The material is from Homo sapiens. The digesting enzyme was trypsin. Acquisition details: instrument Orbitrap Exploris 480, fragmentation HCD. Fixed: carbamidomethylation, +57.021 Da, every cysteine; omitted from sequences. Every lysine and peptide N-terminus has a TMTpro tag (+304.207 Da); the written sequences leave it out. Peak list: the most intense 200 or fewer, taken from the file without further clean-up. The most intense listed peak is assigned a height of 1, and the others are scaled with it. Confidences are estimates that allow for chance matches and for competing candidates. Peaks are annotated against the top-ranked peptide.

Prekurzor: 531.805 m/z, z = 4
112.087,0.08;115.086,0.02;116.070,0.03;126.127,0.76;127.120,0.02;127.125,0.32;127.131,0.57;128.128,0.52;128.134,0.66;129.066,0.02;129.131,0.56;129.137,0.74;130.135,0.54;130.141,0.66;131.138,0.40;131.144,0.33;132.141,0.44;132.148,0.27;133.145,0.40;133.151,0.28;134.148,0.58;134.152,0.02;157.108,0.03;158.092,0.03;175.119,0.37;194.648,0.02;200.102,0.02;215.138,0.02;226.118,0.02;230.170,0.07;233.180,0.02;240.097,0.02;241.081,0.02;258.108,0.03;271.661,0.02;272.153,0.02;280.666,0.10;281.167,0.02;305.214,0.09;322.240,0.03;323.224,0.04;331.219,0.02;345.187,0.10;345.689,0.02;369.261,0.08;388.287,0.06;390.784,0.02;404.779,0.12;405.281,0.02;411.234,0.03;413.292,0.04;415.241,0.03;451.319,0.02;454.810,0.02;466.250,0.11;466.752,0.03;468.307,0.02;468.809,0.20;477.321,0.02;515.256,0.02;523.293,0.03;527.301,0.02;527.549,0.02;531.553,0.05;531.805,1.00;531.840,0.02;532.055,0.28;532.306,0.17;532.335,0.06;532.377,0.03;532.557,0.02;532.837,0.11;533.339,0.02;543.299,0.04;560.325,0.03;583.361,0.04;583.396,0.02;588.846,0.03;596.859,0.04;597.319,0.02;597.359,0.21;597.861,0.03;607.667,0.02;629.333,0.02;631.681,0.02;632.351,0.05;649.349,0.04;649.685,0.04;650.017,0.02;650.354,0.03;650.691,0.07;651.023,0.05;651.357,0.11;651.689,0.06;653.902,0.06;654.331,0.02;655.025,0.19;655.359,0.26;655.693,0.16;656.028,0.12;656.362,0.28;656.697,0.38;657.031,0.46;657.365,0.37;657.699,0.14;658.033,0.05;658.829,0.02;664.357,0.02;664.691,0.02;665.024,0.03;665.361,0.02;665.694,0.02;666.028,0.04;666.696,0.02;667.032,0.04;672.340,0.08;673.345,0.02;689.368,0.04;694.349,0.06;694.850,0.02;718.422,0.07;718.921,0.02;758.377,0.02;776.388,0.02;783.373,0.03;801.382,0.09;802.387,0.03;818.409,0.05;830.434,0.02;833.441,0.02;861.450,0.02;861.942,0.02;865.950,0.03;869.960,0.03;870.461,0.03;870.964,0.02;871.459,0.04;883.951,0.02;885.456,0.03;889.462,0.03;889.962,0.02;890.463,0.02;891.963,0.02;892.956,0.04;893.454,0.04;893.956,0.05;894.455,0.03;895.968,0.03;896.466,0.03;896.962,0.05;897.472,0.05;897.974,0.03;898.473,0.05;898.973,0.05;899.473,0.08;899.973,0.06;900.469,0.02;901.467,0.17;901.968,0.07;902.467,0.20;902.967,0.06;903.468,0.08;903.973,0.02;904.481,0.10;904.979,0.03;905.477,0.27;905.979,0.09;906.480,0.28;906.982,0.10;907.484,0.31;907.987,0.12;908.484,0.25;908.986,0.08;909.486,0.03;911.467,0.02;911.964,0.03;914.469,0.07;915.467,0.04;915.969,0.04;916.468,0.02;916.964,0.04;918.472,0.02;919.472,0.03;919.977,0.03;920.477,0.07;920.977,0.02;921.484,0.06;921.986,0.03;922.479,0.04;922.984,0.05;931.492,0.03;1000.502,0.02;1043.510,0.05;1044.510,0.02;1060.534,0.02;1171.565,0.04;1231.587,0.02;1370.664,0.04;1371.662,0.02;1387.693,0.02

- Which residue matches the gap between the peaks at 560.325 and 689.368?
  The spacing comes out at 129.043. That corresponds to glutamate (E), residue mass 129.043.

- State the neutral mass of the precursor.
  Computed: 2123.191 Da. Method: (m/z − 1.00728) × 4.

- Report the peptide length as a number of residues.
  It contains 12 residues.

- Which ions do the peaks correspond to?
  175.119 → y1 +R
331.219 → y2 +R
560.325 → y4 +QT
280.666 → y4^2
689.368 → y5 +E
345.187 → y5^2
818.409 → y6 +E
931.492 → y7 +L
466.250 → y7^2
1060.534 → y8 +E
658.829 → y10^2 +QQ
1387.693 → y11 +A
694.349 → y11^2
369.261 → b1^2 +K
404.779 → b2^2 +A
468.809 → b3^2 +Q
597.359 → b5^2 +QE
653.902 → b6^2 +L
718.422 → b7^2 +E
157.108 → y1-H2O
158.092 → y1-NH3
415.241 → y3-NH3
543.299 → y4-NH3
271.661 → y4-H2O^2
272.153 → y4-NH3^2
672.340 → y5-NH3
801.382 → y6-NH3
914.469 → y7-NH3
1043.510 → y8-NH3
1171.565 → y9-NH3
1370.664 → y11-NH3
588.846 → b5-NH3^2
527.301 → precursor-H2O^4
527.549 → precursor-NH3^4
531.805 → precursor^4
515.256 → int. EQTR
112.087 → immonium R-NH3
305.214 → whole tag
126.127 → reporter ion
127.120 → reporter ion
127.125 → reporter ion
127.131 → reporter ion
128.128 → reporter ion
128.134 → reporter ion
129.131 → reporter ion
129.137 → reporter ion
130.135 → reporter ion
130.141 → reporter ion
131.138 → reporter ion
131.144 → reporter ion
132.141 → reporter ion
132.148 → reporter ion
133.145 → reporter ion
133.151 → reporter ion
134.148 → reporter ion
134.152 → reporter ion
281.167 → y4^2 13C
345.689 → y5^2 13C
405.281 → b2^2 13C
466.752 → y7^2 13C
532.055 → precursor^4 13C
532.306 → precursor^4 13C2
532.557 → precursor^4 13C3
597.861 → b5^2 13C
673.345 → y5-NH3 13C
694.850 → y11^2 13C
718.921 → b7^2 13C
802.387 → y6-NH3 13C
915.467 → y7-NH3 13C
916.468 → y7-NH3 13C2
1044.510 → y8-NH3 13C
1371.662 → y11-NH3 13C

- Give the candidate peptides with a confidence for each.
  KAQQELEEQTRR, probability 99%

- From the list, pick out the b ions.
  b1, b2, b3, b5, b6 and b7.